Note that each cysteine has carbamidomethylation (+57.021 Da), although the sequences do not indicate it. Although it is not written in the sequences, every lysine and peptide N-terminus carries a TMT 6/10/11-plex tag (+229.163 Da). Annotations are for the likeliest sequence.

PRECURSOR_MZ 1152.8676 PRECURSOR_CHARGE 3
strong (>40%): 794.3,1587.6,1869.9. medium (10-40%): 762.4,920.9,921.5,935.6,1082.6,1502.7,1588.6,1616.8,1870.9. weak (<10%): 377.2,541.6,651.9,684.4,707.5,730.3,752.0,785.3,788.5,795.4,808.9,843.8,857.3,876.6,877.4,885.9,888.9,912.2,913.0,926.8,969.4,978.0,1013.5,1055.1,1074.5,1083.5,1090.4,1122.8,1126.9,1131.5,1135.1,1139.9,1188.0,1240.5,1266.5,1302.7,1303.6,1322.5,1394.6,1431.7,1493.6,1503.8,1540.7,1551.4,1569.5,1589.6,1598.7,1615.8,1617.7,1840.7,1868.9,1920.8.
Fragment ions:
377.2: b1
651.9: b12++
684.4: b4
794.3: y15++
808.9: b15++
857.3: b16++
885.9: b17++
920.9: y18++
926.8: b18-H2O++
935.6: b18++
978.0: y19++
1013.5: y20++
1082.6: b10
1083.5: b10 M+1
1090.4: y10
1188.0: y23++
1302.7: b12
1303.6: b12 M+1
1322.5: y12
1431.7: b13
1502.7: b14
1503.8: b14 M+1
1540.7: y32++
1569.5: y15-H2O
1587.6: y15
1588.6: y15 M+1
1598.7: b15-H2O
1616.8: b15
1617.7: b15 M+1
1840.7: y18
1869.9: b18
1870.9: b18 M+1
Leading candidate: FPPLGGGGGIGYEANPGVPPATMSGSM[Oxidation]MGSDM[Oxidation]R, speculative, 20%; alternatively FPPLGGGGGIGYEANPGVPPATMSGSM[Oxidation]M[Oxidation]GSDMR, speculative, 15%; alternatively FPPLGGGGGIGYEANPGVPPATMSGSMM[Oxidation]GSDM[Oxidation]R, speculative, 15%; alternatively FPPLGGGGGIGYEANPGVPPATM[Oxidation]SGSMMGSDM[Oxidation]R, speculative, 10%; alternatively another sequence or form, tentative, 40%
Too few site-determining ions to place the modification firmly.
Observed mass: 3455.581 Da

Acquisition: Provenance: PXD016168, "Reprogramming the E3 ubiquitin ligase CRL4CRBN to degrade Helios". The analysed material came from Homo sapiens. The sample: run type: fraction series; strain: Jurkat; material: cells; health: T-cell acute lymphoblastic leukemia cell line; time: 4 hours; tmt channels: vehicle (DMSO) x3, ALV1 1 µM, ALV2 1 µM; fraction: 4. For digestion, trypsin was used. Mass spectrometer: Orbitrap Fusion Lumos. Fragmentation method: CID. Fragment masses are of low resolution, good to about 0.5 m/z.